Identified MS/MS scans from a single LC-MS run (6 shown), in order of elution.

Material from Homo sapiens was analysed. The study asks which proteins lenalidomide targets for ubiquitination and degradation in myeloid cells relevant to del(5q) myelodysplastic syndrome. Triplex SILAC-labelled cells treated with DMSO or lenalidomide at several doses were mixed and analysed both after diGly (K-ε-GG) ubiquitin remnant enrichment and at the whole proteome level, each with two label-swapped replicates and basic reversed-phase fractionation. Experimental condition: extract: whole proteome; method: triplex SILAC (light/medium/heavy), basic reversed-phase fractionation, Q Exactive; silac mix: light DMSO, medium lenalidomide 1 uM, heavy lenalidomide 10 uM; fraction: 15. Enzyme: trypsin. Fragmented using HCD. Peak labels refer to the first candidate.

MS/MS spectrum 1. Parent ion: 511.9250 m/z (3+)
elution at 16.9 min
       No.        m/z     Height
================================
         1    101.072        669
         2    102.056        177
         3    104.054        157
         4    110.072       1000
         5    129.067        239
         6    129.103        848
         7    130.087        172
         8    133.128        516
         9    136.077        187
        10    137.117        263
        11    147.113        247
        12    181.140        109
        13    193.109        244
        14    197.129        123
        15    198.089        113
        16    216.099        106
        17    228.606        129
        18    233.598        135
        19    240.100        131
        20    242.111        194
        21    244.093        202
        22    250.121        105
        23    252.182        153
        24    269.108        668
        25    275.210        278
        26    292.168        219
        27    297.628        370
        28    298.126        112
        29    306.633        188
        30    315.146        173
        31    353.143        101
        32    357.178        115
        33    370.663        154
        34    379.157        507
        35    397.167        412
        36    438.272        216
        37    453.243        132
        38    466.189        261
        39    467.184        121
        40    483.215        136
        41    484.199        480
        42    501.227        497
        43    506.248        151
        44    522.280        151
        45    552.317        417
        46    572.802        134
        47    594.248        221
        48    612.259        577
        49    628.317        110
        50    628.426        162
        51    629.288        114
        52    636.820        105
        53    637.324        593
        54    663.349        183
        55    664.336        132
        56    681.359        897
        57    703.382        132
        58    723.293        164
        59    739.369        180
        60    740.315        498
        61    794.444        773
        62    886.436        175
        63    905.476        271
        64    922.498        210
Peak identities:
y1 +K	147.113
y2 +K	275.210
y3 +Y	438.272
y4 +N	552.317
y5 +E	681.359
y6 +L	794.444
y7 +Q	922.498
b2 +HM	269.108
b3 +Q	397.167
b4 +S	484.199
b5 +Q	612.259
b5++	306.633
b6 +Q	740.315
b6++	370.663
y1-H2O	129.103
y1-NH3	130.087
y5-H2O	663.349
y5-NH3	664.336
y7-NH3	905.476
y7-NH3++	453.243
b3-H2O	379.157
b4-H2O	466.189
b4-H2O++	233.598
b5-H2O	594.248
b5-H2O++	297.628
b6-NH3	723.293
b8-NH3++	483.215
parent-NH3+++	506.248
internal QS-H2O	198.089
internal QS	216.099
internal EN	244.093
internal YK	292.168
internal LEN	357.178
imm. Q	101.072
imm. E	102.056
imm. M	104.054
imm. H	110.072
imm. Y	136.077
Rank 1: HMQSQQLENYKK
Certainty: 99%
Monoisotopic mass: 1532.7406 Da; Precursor error: +8.2 ppm

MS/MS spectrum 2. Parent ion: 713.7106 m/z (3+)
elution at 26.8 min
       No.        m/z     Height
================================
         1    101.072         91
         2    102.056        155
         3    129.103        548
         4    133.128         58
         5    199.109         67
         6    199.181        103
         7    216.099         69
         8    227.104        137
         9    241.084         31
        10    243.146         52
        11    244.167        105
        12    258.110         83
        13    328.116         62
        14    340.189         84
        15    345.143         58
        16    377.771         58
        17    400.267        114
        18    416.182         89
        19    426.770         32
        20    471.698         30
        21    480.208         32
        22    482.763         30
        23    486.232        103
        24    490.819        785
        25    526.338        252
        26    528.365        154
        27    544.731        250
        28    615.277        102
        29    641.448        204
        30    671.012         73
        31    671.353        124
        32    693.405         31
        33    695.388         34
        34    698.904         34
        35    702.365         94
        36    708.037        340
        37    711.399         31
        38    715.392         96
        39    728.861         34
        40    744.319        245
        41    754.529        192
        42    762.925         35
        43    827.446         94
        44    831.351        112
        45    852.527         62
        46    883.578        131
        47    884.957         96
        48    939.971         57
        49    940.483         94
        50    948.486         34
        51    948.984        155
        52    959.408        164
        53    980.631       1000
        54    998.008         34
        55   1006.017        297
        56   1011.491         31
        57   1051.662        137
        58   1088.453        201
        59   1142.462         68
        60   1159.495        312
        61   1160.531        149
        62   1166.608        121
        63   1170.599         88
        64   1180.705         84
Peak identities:
y2 +PK	244.167
y3 +R	400.267
y4 +K	528.365
y5 +L	641.448
y6 +L	754.529
y6++	377.771
y7 +E	883.578
y8 +P	980.631
y8++	490.819
y9 +A	1051.662
y9++	526.338
y10 +E	1180.705
y13++ +ESQ	762.925
y14++ +E	827.446
y15++ +D	884.957
y16++ +Q	948.984
y17++ +N	1006.017
y17+++	671.012
b2 +KN	243.146
b4 +QD	486.232
b5 +E	615.277
b6 +E	744.319
b7 +S	831.351
b7++	416.182
b8 +Q	959.408
b8++	480.208
b9 +E	1088.453
b9++	544.731
b10 +A	1159.495
b16++	948.486
y1-H2O	129.103
y16-NH3++	940.483
b8-NH3++	471.698
b10-NH3	1142.462
b16-NH3++	939.971
parent-NH3+++	708.037
internal PE-CO	199.109
internal SQ	216.099
internal PE	227.104
internal QE	258.110
internal PEL	340.189
internal ESQ	345.143
imm. Q	101.072
imm. E	102.056
Rank 1: KNQDEESQEAPELLKRPK
Certainty: 99%
Monoisotopic mass: 2138.0968 Da; Precursor error: +6.2 ppm

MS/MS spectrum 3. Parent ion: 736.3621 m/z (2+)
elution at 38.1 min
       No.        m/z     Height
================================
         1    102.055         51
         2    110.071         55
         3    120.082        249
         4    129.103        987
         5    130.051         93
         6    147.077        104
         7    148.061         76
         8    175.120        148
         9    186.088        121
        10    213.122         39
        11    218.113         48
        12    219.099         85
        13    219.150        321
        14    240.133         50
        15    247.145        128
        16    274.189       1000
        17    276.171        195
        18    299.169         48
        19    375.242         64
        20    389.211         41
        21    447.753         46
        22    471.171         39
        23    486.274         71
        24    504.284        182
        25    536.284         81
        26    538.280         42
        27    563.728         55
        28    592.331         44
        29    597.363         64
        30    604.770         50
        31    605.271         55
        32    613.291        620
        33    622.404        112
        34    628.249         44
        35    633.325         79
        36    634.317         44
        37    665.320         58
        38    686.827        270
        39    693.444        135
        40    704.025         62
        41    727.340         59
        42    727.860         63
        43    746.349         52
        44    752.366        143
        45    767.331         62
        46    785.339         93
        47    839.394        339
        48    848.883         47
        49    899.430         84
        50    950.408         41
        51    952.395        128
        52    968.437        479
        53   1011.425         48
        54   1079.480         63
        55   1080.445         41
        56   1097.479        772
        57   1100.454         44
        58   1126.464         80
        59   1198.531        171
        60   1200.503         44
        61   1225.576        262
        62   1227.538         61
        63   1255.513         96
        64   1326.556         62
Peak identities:
y1 +R	175.120
y2 +V	274.189
y4 +FD	536.284
y6 +SE	752.366
y7 +S	839.394
y8 +E	968.437
y9 +E	1097.479
y10 +K	1225.576
y10++	613.291
y11++ +F	686.827
b2 +VF	247.145
b3 +K	375.242
b4 +E	504.284
b5 +E	633.325
b10	1198.531
y9-NH3	1080.445
b4-H2O	486.274
a2	219.150
internal FK	276.171
imm. E	102.055
imm. F	120.082
Rank 1: VFKEESSEFDVR
Certainty: 99%
Monoisotopic mass: 1470.6991 Da; Precursor error: +7.2 ppm

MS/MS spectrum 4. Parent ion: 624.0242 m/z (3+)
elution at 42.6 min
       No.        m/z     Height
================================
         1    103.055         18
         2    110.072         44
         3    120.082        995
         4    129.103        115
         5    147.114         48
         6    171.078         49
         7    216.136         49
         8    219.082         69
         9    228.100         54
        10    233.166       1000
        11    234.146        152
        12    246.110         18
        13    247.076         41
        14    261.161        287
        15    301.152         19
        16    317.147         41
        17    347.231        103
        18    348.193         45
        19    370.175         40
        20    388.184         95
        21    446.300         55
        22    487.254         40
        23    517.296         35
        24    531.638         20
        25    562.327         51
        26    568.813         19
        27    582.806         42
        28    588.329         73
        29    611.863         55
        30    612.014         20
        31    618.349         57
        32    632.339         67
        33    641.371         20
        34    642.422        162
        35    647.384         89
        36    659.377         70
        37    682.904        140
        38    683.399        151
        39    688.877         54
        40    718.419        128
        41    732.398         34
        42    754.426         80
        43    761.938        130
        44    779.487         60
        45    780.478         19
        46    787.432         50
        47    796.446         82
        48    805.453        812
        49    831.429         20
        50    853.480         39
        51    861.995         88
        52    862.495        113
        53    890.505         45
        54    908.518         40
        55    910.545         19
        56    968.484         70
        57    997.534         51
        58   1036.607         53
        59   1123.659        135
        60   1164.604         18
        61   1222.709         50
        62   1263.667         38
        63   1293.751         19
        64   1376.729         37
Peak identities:
y1 +K	147.114
y2 +S	234.146
y3 +I	347.231
y4 +V	446.300
y6 +PV	642.422
y7 +H	779.487
y8 +E	908.518
y9 +K	1036.607
y10 +S	1123.659
y10++	562.327
y11 +V	1222.709
y11++	611.863
y12 +A	1293.751
y12++	647.384
y13++ +A	682.904
y14++ +A	718.419
y15++ +S	761.938
y16++ +S	805.453
y17++ +L	861.995
b2 +FL	261.161
b3 +S	348.193
y1-H2O	129.103
y2-H2O	216.136
y8-H2O	890.505
y16-H2O++	796.446
b17-H2O++	853.480
a2	233.166
parent-NH3+++	618.349
internal SSA-H2O	228.100
internal SSA	246.110
internal SAAA	301.152
internal SSAA	317.147
imm. H	110.072
imm. F	120.082
y17++ 13C	862.495
Rank 1: FLSSAAAVSKEHPVVISK
Certainty: 99%
Monoisotopic mass: 1869.0360 Da; Precursor error: +7.9 ppm

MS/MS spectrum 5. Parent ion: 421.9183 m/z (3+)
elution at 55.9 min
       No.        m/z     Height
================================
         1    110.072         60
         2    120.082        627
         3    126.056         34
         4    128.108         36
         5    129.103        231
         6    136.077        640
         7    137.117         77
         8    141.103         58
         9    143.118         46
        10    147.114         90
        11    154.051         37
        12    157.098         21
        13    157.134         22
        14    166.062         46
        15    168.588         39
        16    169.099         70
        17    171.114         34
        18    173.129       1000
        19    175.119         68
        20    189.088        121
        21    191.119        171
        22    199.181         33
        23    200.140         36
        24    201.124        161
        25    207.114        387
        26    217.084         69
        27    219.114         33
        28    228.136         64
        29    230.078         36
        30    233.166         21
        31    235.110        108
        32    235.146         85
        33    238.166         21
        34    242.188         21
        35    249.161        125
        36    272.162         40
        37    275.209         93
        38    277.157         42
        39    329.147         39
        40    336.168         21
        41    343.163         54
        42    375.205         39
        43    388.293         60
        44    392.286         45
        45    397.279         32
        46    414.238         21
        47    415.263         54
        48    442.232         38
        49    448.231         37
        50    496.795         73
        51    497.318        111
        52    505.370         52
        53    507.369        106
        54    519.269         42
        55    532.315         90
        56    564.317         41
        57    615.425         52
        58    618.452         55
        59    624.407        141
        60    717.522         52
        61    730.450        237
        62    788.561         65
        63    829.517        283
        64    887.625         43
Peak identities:
y1 +K	147.114
y2 +K	275.209
y3 +L	388.293
y5 +NI	615.425
y6 +D	730.450
y7 +V	829.517
y7++	415.263
y8++ +Y	496.795
y9++ +A	532.315
b2 +SL	201.124
b3 +A	272.162
y1-H2O	129.103
a2	173.129
internal NI-CO	200.140
internal AY-CO	207.114
internal NI	228.136
internal DN	230.078
internal AY	235.110
internal LK	242.188
internal VDN	329.147
internal DNI	343.163
internal VDNI	442.232
imm. Y	136.077
Rank 1: SLAYVDNILKK
Certainty: 99%
Monoisotopic mass: 1262.7234 Da; Precursor error: +7.6 ppm

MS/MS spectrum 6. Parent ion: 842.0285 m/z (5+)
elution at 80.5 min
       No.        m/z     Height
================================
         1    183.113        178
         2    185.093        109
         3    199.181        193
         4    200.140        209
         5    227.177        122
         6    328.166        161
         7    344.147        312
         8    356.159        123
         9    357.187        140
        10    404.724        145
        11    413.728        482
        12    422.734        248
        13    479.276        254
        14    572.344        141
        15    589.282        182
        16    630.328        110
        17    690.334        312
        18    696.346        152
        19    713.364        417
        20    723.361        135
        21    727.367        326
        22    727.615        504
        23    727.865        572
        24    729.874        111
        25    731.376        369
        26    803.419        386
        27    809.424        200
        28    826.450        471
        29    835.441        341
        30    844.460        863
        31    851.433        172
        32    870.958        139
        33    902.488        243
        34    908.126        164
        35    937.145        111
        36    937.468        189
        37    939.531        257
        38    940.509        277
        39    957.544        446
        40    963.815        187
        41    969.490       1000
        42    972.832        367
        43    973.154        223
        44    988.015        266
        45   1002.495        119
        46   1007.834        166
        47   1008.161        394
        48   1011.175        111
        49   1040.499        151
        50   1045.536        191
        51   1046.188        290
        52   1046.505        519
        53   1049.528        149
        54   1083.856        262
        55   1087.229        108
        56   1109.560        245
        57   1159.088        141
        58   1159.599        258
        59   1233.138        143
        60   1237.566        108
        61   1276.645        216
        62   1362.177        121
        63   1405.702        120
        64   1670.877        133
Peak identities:
y4	589.282
y5 +T	690.334
y6 +I	803.419
y7 +V	902.488
y14++	835.441
y15++ +A	870.958
y17++ +PH	988.015
y19++ +EN	1109.560
y20++ +V	1159.088
y24+++	908.126
y26+++ +PS	969.490
y29+++ +IDD	1083.856
b6	630.328
b7 +T	731.376
b8 +L	844.460
b9 +I	957.544
b28+++	1002.495
b7-H2O	713.364
b8-H2O	826.450
b9-H2O	939.531
b9-NH3	940.509
a2	200.140
internal SP	185.093
internal LI-CO	199.181
internal LI	227.177
internal IDD	344.147
internal PSGN	356.159
internal PFTLI	572.344
y20++ 13C	1159.599
Rank 1: QVASPFTLIIDDPSGNSFVENPHAPQKDDALVITHYNR
Certainty: 90%
Monoisotopic mass: 4205.0818 Da; Precursor error: +5.8 ppm